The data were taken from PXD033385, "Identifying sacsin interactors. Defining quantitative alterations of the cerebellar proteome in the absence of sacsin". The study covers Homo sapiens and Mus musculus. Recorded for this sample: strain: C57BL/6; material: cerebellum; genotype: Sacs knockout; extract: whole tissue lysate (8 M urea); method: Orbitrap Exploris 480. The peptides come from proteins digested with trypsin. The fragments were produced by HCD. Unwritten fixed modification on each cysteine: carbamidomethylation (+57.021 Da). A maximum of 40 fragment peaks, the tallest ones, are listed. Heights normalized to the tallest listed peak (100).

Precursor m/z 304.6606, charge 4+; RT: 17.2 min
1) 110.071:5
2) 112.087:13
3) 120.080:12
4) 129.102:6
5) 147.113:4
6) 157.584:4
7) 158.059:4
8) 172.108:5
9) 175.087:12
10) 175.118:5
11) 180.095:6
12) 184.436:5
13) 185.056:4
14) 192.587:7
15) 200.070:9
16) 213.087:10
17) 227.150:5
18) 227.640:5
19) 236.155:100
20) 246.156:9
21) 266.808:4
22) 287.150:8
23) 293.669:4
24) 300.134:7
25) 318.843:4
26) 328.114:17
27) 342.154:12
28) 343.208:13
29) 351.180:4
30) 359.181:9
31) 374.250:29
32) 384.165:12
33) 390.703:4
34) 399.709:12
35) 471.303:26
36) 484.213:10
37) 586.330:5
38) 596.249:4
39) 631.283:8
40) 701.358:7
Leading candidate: NFRPDDPARK (0.99)
Precursor error: -1.9 ppm; Explained intensity: 64%; Bonds covered: 7 of 9; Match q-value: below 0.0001; Order not fixed by the main ion series: N1-F2, A8-R9
Peak identities: y4 2+ (236.155), y3 (374.250), y4 (471.303), internal PDD (328.114), R-NH3 immonium (112.087), F immonium (120.080), y7 2+ (399.709), internal RPDD (484.213), internal PD (213.087), y6 (701.358), y1-H2O (129.102), y4-NH3 2+ (227.640), y5 (586.330), y7 3+ (266.808), y1 (147.113), y6 2+ (351.180), y8 3+ (318.843), y7-H2O 2+ (390.703), y5 2+ (293.669)